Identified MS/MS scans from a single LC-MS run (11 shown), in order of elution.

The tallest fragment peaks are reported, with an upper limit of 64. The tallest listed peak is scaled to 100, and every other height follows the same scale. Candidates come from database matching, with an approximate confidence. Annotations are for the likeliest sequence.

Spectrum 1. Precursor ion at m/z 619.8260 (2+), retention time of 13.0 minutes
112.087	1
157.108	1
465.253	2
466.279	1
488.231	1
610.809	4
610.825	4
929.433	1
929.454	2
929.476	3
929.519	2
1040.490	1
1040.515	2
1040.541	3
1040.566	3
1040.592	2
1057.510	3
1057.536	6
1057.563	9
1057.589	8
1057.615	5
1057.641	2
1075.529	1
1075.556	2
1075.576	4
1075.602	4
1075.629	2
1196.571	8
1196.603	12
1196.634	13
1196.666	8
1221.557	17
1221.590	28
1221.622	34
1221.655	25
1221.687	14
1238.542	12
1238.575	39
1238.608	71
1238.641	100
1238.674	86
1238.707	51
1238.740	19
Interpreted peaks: 112.087 imm R-NH3, 466.279 y3, 488.231 b4, 610.825 precursor-H2O(2+), 929.476 b7, 1040.541 b8-NH3, 1057.563 b8, 1238.641 precursor
Candidate peptides:
* RMAEERRKY: 0.90
Explained intensity: 20%
Bonds covered: 4 of 8
Source protein: Microfibrillar-associated protein 1 (MFAP1, P55081)
Organism: Homo sapiens
Precursor neutral mass: 1237.637 Da

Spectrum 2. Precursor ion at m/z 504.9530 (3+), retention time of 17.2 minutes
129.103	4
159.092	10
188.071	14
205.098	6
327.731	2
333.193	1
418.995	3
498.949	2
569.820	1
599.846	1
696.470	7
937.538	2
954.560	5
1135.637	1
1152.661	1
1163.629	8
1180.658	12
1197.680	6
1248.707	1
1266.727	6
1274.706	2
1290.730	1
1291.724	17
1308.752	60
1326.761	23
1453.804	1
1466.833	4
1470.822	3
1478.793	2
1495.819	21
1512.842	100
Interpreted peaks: 159.092 imm W, 205.098 y1, 333.193 y2, 498.949 precursor-H2O(3+), 696.470 b5, 937.538 b7-NH3, 954.560 b7, 1152.661 a9, 1163.629 b9-NH3, 1180.658 b9, 1290.730 b10-H2O, 1291.724 b10-NH3, 1308.752 b10, 1512.842 precursor
Candidate peptides:
* KVRRREEPEKW: 0.90
Explained intensity: 71%
Bonds covered: 4 of 10
Source protein: La-related protein 1 (LARP1, Q6PKG0)
Organism: Homo sapiens
Precursor neutral mass: 1511.837 Da

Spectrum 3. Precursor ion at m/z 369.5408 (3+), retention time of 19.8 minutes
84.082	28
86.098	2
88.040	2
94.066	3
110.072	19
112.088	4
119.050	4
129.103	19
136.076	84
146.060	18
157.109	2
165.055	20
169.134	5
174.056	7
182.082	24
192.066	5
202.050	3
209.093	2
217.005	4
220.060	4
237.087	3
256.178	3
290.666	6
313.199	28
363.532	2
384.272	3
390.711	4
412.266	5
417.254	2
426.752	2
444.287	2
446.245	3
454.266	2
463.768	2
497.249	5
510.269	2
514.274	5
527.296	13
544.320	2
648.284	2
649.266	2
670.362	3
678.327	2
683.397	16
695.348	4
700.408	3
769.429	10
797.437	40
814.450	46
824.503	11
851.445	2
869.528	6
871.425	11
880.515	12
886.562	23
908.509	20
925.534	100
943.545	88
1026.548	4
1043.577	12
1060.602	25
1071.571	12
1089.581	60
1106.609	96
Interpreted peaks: 84.082 imm K-NH3, 88.040 imm D, 112.088 imm R-NH3, 136.076 imm Y, 182.082 y1, 256.178 b2, 290.666 y4(2+), 313.199 b3, 384.272 a4, 390.711 b7-NH3(2+), 412.266 b4, 454.266 b8-H2O(2+), 510.269 b5-NH3, 514.274 internal DRNK, 527.296 b5, 678.327 y5-NH3, 683.397 b6, 695.348 y5, 797.437 b7, 851.445 y7, 908.509 b8-NH3, 925.534 b8, 1106.609 precursor
Candidate peptides:
* RVGVDRNKY: 0.99
Explained intensity: 51%
Bonds covered: 7 of 8
Source protein: 26S proteasome regulatory subunit 7 (PSMC2, P35998)
Organism: Homo sapiens
Precursor neutral mass: 1105.601 Da

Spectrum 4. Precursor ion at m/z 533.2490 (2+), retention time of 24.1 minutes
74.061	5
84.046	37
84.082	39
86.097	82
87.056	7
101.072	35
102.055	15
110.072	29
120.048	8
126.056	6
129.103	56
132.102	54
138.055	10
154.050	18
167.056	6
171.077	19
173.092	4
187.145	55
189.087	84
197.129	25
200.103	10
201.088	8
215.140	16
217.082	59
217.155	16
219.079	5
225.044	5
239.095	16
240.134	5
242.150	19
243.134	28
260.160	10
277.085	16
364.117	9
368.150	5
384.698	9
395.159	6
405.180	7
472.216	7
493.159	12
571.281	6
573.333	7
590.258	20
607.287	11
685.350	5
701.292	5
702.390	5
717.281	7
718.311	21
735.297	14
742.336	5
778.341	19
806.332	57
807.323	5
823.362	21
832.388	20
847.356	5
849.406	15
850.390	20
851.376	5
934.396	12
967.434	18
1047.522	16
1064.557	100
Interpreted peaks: 84.046 imm E-H2O, 84.082 imm K-NH3, 86.097 imm L/I, 87.056 imm N, 101.072 imm Q, 102.055 imm E, 132.102 y1, 189.087 a2, 217.082 b2, 242.150 y2-H2O, 243.134 y2-NH3, 260.160 y2, 364.117 b3, 368.150 b6(2+), 395.159 b7-NH3(2+), 405.180 internal M(ox)EK, 493.159 b4, 573.333 y5, 685.350 y6-NH3, 702.390 y6, 717.281 b6-H2O, 735.297 b6, 742.336 b7-CH4SO, 778.341 a7, 806.332 b7, 832.388 y7-NH3, 849.406 y7, 934.396 b8
Candidate peptides:
* SEM(ox)EKNAQI: 0.99
Explained intensity: 53%
Bonds covered: 6 of 8
Source protein: Pericentrin (PCNT, O95613)
Organism: Homo sapiens
Precursor neutral mass: 1064.483 Da

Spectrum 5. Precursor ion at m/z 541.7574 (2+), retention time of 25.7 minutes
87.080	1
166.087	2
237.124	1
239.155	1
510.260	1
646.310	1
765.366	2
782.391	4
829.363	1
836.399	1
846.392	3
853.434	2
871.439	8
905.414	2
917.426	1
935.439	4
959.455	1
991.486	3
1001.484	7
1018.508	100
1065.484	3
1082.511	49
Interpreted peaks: 166.087 y1, 237.124 y2, 646.310 b5, 782.391 b7-CH4SO, 829.363 b7-NH3, 846.392 b7, 853.434 b8-CH4SO, 917.426 b8, 1082.511 precursor
Candidate peptides:
* RM(ox)RGEAEAF: 0.90
Explained intensity: 32%
Bonds covered: 3 of 8
Source protein: Flotillin-1 (FLOT1, O75955)
Organism: Homo sapiens
Precursor neutral mass: 1081.500 Da

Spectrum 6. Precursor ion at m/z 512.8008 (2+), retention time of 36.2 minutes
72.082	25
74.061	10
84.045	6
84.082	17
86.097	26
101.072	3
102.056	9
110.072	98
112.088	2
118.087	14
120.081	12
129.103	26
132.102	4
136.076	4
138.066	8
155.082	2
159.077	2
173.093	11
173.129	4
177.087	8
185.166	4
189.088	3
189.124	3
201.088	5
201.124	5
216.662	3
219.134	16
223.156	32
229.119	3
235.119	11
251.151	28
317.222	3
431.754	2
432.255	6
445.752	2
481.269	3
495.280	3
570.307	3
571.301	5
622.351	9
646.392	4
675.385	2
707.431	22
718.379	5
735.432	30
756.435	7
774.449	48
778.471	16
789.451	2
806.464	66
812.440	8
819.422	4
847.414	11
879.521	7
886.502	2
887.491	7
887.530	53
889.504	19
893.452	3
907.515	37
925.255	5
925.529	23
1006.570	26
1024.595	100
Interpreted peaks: 72.082 imm V, 74.061 imm T, 84.045 imm Q-NH3, 86.097 imm L/I, 101.072 imm Q, 110.072 imm H, 112.088 imm R-NH3, 118.087 y1, 155.082 internal AT-H2O, 173.093 internal AT, 201.124 y2-H2O, 219.134 y2, 223.156 a2, 251.151 b2, 445.752 b8-NH3(2+), 622.351 b5, 646.392 y6, 707.431 a6, 735.432 b6, 756.435 y7-H2O, 774.449 y7, 778.471 a7, 806.464 b7, 879.521 a8, 887.530 y8, 889.504 b8-H2O, 907.515 b8, 1024.595 precursor
Candidate peptides:
* HLQRSLATV: 0.99
Explained intensity: 74%
Bonds covered: 7 of 8
Source protein: Inositol 1,4,5-trisphosphate receptor-interacting protein-like 2 (ITPRIPL2, Q3MIP1)
Organism: Homo sapiens
Precursor neutral mass: 1023.587 Da

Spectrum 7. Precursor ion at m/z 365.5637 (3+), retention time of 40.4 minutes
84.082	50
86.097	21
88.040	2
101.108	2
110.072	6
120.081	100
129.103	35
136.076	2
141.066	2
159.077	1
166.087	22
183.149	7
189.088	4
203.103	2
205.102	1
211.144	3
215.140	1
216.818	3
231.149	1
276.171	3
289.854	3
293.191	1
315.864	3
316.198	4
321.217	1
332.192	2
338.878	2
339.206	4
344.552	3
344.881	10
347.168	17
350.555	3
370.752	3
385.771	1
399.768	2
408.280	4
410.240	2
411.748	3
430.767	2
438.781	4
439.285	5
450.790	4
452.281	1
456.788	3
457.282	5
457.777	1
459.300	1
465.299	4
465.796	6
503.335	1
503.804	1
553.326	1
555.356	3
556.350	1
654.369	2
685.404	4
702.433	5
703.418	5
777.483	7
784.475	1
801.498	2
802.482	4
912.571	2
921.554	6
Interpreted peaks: 84.082 imm K-NH3, 86.097 imm L/I, 101.108 a1, 120.081 imm F, 166.087 y1, 211.144 b2-NH3, 276.171 internal FK, 399.768 b7-NH3(2+), 408.280 b7(2+), 456.788 b8-NH3(2+), 465.299 b8(2+), 503.335 b4, 703.418 y6-NH3, 912.571 b8-NH3
Candidate peptides:
* KVFKKIANF: 0.90
Explained intensity: 53%
Bonds covered: 3 of 8
Source protein: Plexin-C1 (PLXNC1, O60486)
Organism: Homo sapiens
Precursor neutral mass: 1093.669 Da

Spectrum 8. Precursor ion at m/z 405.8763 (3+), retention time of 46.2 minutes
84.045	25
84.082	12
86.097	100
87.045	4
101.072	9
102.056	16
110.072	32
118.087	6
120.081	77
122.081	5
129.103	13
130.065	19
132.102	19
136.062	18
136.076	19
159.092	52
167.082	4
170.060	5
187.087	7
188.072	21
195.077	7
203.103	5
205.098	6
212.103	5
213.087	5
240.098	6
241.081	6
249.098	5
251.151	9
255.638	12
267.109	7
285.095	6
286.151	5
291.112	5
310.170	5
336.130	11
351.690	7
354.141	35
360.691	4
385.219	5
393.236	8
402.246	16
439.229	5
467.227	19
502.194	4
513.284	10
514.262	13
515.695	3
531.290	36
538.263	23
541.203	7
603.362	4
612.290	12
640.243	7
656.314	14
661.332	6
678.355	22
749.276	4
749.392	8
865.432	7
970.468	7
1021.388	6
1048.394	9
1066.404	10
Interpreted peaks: 84.045 imm E-H2O, 86.097 imm L/I, 101.072 imm Q, 102.056 imm E, 110.072 imm H, 118.087 y1, 120.081 imm F, 249.098 internal EH-H2O, 251.151 internal HL, 267.109 internal EH, 286.151 internal ER, 336.130 b3-H2O, 354.141 b3, 385.219 y3-NH3, 402.246 y3, 439.229 a4, 467.227 b4, 513.284 y4-H2O, 514.262 y4-NH3, 531.290 y4, 538.263 b5, 661.332 y5-NH3, 678.355 y5, 749.392 y6, 970.468 b8
Candidate peptides:
* SEHLAFERQV: 0.99
Explained intensity: 58%
Bonds covered: 7 of 9
Source protein: Activator of basal transcription 1 (ABT1, Q9ULW3)
Organism: Homo sapiens
Precursor neutral mass: 1214.607 Da

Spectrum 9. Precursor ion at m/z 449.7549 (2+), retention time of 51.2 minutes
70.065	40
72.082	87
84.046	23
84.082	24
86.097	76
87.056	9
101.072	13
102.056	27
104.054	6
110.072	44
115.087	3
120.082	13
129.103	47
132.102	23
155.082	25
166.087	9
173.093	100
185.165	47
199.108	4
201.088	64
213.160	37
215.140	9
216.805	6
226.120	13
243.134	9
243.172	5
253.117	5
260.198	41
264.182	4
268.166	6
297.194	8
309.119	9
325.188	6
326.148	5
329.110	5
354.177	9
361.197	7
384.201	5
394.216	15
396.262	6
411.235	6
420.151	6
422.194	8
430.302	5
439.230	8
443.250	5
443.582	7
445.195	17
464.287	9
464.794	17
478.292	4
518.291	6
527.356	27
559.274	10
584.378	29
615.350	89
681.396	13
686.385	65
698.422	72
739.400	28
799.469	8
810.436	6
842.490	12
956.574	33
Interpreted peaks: 70.065 imm P, 84.046 imm E-H2O, 84.082 imm K-NH3, 86.097 imm L/I, 87.056 imm N, 102.056 imm E, 132.102 y1, 173.093 a2, 201.088 b2, 243.172 y2-NH3, 260.198 y2, 264.182 y5(2+), 268.166 internal PGI, 325.188 internal GPGI, 326.148 internal NGPG, 396.262 internal PGIK, 430.302 y4, 527.356 y5, 584.378 y6, 681.396 y7-NH3, 698.422 y7, 810.436 y8-NH3
Candidate peptides:
* AENGPGIKI: 0.99
Explained intensity: 44%
Bonds covered: 6 of 8
Source protein: Endonuclease 8-like 3 (NEIL3, Q8TAT5)
Organism: Homo sapiens
Precursor neutral mass: 897.495 Da

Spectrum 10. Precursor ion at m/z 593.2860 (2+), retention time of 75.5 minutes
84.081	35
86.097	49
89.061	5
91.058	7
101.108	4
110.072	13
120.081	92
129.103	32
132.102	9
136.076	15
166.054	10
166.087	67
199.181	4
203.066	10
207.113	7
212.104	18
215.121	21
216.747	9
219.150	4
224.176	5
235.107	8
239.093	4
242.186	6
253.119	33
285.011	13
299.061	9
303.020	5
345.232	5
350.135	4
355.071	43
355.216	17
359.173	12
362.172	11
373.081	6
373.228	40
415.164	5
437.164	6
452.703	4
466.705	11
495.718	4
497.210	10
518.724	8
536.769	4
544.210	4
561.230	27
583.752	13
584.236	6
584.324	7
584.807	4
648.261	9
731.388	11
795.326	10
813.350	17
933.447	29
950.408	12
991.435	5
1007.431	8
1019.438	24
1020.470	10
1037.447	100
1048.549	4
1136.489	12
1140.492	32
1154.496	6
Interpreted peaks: 84.081 imm K-NH3, 86.097 imm L/I, 101.108 a1, 120.081 imm F, 166.087 y1, 203.066 internal SD, 212.104 internal PN, 224.176 b2-H2O, 235.107 y2-H2O, 242.186 b2, 253.119 y2, 345.232 a3, 350.135 y3-H2O, 355.216 b3-H2O, 359.173 internal PNF, 373.228 b3, 437.164 y4-H2O, 561.230 internal PNFSD, 584.236 y5-H2O, 584.324 b5, 648.261 internal PNFSDS, 731.388 b6, 795.326 y7-H2O, 813.350 y7, 933.447 b8, 1020.470 b9
Candidate peptides:
* KLMPNFSDSF: 0.99
Explained intensity: 52%
Bonds covered: 6 of 9
Source protein: Nuclear factor NF-kappa-B p105 subunit (NFKB1, P19838)
Organism: Homo sapiens
Precursor neutral mass: 1184.557 Da

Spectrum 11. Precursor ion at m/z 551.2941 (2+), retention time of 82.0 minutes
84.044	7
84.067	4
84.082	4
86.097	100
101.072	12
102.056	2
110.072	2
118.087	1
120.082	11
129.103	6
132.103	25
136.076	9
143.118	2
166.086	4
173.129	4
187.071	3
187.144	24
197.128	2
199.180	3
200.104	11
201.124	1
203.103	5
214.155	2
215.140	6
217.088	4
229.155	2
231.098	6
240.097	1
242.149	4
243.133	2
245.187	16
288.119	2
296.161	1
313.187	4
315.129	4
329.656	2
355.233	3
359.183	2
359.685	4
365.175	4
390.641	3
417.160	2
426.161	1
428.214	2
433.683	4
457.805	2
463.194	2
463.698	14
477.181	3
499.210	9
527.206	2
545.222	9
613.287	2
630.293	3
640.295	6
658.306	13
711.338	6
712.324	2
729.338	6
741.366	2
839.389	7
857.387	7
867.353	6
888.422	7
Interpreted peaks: 84.044 imm E-H2O, 86.097 imm L/I, 101.072 imm Q, 102.056 imm E, 132.103 y1, 187.071 internal EG, 200.104 internal AQ, 203.103 a2, 214.155 internal QI-CO, 231.098 b2, 242.149 internal QI, 245.187 y2, 288.119 b3, 313.187 internal QIA, 315.129 internal GEQ, 355.233 y3-H2O, 417.160 b4, 428.214 internal GEQI, 527.206 b5-H2O, 545.222 b5, 640.295 b6-H2O, 658.306 b6, 711.338 b7-H2O, 712.324 b7-NH3, 729.338 b7, 839.389 b8-H2O
Candidate peptides:
* TEGEQIAQLI: 0.99
Explained intensity: 61%
Bonds covered: 8 of 9
Source protein: Talin-1 (TLN1, Q9Y490)
Organism: Homo sapiens
Precursor neutral mass: 1100.574 Da

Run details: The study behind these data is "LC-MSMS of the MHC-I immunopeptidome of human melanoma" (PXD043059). The sample was sourced from Homo sapiens. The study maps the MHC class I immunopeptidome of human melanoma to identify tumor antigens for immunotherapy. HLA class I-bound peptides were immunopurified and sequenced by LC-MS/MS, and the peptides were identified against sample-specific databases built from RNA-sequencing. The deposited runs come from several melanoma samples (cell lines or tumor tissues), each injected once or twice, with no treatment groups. The sample: extract: MHC class I immunoprecipitated peptides. Protease digestion: not performed. MS used: orbitrap.